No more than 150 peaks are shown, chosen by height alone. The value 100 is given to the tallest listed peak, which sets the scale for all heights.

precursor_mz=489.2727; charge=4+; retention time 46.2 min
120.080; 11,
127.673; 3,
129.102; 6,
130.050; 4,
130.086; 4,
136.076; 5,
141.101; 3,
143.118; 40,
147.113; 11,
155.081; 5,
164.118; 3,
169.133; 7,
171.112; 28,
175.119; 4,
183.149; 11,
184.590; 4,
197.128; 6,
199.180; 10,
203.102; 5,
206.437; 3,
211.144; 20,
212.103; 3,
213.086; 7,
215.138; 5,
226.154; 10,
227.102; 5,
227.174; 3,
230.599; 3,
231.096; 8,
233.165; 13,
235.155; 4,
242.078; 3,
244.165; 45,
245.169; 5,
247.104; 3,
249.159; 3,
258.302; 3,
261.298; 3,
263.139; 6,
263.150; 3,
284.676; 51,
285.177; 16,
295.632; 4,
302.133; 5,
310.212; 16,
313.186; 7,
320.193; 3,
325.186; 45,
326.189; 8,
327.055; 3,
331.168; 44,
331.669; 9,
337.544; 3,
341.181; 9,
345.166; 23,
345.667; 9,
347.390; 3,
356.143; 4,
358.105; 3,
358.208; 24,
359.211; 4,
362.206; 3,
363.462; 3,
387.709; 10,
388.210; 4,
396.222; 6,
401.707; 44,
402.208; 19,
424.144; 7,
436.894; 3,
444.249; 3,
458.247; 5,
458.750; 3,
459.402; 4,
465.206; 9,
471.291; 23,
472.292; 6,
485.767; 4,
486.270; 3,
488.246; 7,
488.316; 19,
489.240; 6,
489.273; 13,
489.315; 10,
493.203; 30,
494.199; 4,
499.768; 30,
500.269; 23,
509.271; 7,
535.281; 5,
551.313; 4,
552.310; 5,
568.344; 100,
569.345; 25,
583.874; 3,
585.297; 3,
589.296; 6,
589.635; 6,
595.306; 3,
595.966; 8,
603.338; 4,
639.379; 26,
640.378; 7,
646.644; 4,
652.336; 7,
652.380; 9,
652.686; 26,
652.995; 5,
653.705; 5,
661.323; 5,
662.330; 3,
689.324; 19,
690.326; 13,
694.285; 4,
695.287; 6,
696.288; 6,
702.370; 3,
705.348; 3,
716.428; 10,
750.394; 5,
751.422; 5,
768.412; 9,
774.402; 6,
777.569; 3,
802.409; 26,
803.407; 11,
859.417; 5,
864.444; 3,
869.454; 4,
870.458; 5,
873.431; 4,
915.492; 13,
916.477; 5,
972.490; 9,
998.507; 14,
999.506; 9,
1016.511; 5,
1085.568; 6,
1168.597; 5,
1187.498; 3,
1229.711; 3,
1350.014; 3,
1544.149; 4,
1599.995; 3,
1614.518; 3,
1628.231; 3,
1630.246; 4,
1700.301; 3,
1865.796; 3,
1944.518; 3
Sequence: VAPDEHPILLTEAPLNPK
Probability: 50%
Other candidates: VAPEEHPVLLTEAPLNPK (45%)
Peak labels (top candidate): 129.102: y1-H2O, 130.086: y1-NH3, 143.118: a2, 147.113: y1, 171.112: b2, 226.154: y2-H2O, 244.165: y2, 245.169: y2 M+1, 284.676: y5++, 285.177: y5++ M+1, 302.133: internal TEA, 320.193: y6++, 325.186: internal PLN, 326.189: internal PLN M+1, 341.181: y3-NH3, 358.208: y3, 359.211: y3 M+1, 396.222: internal APLN, 471.291: y4, 472.292: y4 M+1, 489.273: parent++++, 551.313: y5-NH3, 568.344: y5, 569.345: y5 M+1, 639.379: y6, 640.378: y6 M+1, 689.324: internal PDEHPI, 690.326: internal PDEHPI M+1

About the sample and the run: The sample derives from Homo sapiens. Conditions of this sample: clinical group: histologically normal; time: adult; material: CD8+ T cells; extract: basic reversed-phase peptide fractionation; method: basic reversed-phase fractionation, LTQ Orbitrap Elite; fraction: 10. Digest: trypsin. Dissociation method: HCD.